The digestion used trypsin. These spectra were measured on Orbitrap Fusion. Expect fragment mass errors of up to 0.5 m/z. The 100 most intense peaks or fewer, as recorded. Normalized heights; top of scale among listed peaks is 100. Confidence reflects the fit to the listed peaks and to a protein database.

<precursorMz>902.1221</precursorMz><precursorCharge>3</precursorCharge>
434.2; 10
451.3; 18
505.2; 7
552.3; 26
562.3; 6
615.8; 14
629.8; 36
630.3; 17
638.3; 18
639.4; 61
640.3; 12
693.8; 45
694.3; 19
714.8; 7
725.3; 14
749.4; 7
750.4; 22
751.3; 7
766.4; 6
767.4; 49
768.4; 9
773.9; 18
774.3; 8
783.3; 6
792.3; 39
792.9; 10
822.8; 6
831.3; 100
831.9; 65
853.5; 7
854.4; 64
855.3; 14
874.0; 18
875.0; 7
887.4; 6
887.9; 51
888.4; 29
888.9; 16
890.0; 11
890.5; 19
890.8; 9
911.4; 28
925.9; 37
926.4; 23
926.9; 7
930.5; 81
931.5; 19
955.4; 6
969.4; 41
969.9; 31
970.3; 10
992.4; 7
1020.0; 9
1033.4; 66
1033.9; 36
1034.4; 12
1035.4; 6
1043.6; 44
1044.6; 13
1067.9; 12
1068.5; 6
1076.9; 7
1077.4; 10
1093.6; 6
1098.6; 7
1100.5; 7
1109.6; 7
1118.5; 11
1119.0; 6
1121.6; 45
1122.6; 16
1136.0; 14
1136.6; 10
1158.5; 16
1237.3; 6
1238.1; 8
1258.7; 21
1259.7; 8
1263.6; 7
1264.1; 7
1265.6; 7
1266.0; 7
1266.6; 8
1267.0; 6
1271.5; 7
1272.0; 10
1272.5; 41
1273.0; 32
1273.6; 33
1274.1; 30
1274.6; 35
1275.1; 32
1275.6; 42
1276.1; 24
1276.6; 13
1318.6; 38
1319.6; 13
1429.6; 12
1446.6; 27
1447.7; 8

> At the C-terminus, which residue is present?
Residue: lysine (K).

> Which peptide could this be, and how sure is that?
[TMTpro]-EAGYEGPLHQC[Carbamidomethyl]DIYQSTK[TMTpro] 99%

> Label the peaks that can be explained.
b1 at 434.2; y1 at 451.3; b2 at 505.2; y2 at 552.3; b3 at 562.3; b9 2+ at 629.8; y3 at 639.4; y3 isotope at 640.3; b10 2+ at 693.8; b4 at 725.3; y4-H2O at 749.4; y4-NH3 at 750.4; y4-NH3 isotope at 751.3; y4 at 767.4; y4 isotope at 768.4; b11 2+ at 773.9; y10-H2O 2+ at 783.3; y10 2+ at 792.3; b12 2+ at 831.3; b5 at 854.4; b5 isotope at 855.3; b13 2+ at 887.9; b6 at 911.4; y13 2+ at 925.9; y5 at 930.5; y5 isotope at 931.5; b14 2+ at 969.4; b15 2+ at 1033.4; y6 at 1043.6; y6 isotope at 1044.6; b16-H2O 2+ at 1067.9; b16 2+ at 1077.4; a8 at 1093.6; y16 2+ at 1100.5; b17-H2O 2+ at 1118.5; b8 at 1121.6; b8 isotope at 1122.6; y17 2+ at 1136.0; y7 at 1158.5; b9 at 1258.7; b9 isotope at 1259.7; y8 at 1318.6; y8 isotope at 1319.6; y9 at 1446.6; y9 isotope at 1447.7

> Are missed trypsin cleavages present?
No.

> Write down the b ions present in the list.
b1, b2, b3, b4, b5, b6, b8, b9, b10, b11, b12, b13, b14, b15 and b16.

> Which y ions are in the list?
y1, y2, y3, y4, y5, y6, y7, y8, y9, y10, y13, y16 and y17.

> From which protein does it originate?
Angiotensin-converting enzyme (ACE, A0A1D5R9B8), residues 548 to 565; the same sequence is also encoded elsewhere (other genes: 1).